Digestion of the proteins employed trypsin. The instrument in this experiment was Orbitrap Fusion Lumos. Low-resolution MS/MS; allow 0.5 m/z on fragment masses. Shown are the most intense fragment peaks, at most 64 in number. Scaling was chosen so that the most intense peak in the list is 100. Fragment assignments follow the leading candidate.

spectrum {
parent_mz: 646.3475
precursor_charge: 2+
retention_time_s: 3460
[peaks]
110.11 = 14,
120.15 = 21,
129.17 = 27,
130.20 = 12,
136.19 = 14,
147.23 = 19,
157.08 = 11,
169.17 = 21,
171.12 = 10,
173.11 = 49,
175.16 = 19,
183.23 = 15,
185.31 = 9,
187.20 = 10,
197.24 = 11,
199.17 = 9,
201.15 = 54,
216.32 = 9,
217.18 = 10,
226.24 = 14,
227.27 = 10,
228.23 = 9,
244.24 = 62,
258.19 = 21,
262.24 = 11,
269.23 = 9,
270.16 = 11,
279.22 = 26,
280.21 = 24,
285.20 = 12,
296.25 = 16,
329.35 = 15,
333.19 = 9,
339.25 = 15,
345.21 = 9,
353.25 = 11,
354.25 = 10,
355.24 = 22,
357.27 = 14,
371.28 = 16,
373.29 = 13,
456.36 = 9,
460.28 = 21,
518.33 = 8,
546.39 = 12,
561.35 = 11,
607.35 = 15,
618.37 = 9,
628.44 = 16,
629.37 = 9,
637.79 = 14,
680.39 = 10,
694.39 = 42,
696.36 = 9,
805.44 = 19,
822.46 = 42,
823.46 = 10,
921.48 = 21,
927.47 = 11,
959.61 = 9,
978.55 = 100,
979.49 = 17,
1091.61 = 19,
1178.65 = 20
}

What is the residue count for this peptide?
Peptide length = 12 residues.

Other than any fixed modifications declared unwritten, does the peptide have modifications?
No.

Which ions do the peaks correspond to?
147.23 y1, 244.24 y2, 373.29 y3, 460.28 y4, 607.35 y5, 694.39 y6, 822.46 y7, 921.48 y8, 978.55 y9, 1091.61 y10, 546.39 y10^2, 1178.65 y11, 201.15 b2, 371.28 b4, 129.17 y1-18, 226.24 y2-18, 355.24 y3-18, 805.44 y7-17, 183.23 b2-18, 296.25 b3-18, 353.25 b4-18, 173.11 a2, 120.15 Imm-F, 823.46 y7 M+1, 979.49 y9 M+1

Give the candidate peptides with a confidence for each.
ISIGVQSFSEPK
Est. probability: 0.99

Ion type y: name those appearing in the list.
y1, y2, y3, y4, y5, y6, y7, y8, y9, y10 and y11.

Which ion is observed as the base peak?
m/z 978.55, ion y9, the last 9 residues (GVQSFSEPK), charge 1+.

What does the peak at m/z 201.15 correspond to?
Peak m/z 201.15 -> b2: the first 2 residues (IS), charge 1+.